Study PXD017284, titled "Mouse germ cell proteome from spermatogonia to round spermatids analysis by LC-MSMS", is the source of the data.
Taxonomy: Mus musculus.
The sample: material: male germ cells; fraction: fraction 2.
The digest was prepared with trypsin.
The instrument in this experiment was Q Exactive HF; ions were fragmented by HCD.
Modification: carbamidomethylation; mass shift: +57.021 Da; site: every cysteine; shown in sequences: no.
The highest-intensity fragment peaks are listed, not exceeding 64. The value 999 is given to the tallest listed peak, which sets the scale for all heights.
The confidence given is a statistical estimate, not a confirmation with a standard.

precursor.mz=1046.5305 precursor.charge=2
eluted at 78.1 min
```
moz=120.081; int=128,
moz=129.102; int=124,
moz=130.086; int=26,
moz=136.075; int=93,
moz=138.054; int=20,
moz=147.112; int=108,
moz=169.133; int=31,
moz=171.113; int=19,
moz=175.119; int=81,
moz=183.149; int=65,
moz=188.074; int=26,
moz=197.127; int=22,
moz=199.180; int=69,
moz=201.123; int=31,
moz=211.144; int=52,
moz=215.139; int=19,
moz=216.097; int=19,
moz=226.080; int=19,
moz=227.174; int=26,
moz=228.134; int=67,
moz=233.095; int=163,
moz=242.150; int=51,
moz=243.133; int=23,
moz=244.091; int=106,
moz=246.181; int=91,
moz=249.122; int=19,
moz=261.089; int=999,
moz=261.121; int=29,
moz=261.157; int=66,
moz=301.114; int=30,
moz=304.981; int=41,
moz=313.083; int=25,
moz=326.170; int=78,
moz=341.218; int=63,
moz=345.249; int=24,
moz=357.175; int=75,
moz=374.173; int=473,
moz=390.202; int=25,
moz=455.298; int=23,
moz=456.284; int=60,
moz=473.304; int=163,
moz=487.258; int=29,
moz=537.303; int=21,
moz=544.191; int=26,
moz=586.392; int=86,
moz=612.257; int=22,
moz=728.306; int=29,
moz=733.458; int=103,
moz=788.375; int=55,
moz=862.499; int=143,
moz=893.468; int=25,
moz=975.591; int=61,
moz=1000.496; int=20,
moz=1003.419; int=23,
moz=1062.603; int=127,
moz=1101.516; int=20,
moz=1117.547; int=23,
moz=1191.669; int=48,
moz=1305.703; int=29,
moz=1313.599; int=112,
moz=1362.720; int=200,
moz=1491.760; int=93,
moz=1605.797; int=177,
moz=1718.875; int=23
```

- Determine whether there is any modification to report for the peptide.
  Nope.

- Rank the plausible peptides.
  MEIINEGNESIEFIQVVK
Reliability: confident

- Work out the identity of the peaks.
  120.081 = immonium F, 129.102 = y1-H2O, 130.086 = y1-NH3, 147.112 = y1, 199.180 = II-CO internal, 201.123 = SI internal, 215.139 = EI-CO internal, 216.097 = NE-CO internal, 226.080 = NE-H2O internal, 227.174 = II internal, 228.134 = IN internal, 233.095 = a2, 242.150 = IQ internal, 243.133 = EI internal, 244.091 = NE internal, 246.181 = y2, 261.089 = b2, 261.157 = FI internal, 301.114 = NEG internal, 341.218 = IIN internal, 345.249 = y3, 357.175 = INE internal, 374.173 = b3, 390.202 = IEF internal, 455.298 = y4-H2O, 456.284 = y4-NH3, 473.304 = y4, 487.258 = b4, 586.392 = y5, 733.458 = y6, 862.499 = y7, 975.591 = y8, 1062.603 = y9, 1191.669 = y10, 1305.703 = y11, 1362.720 = y12, 1491.760 = y13, 1605.797 = y14, 1718.875 = y15

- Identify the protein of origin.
  Rac GTPase-activating protein 1 (Racgap1, Q9WVM1), residues 19 to 36.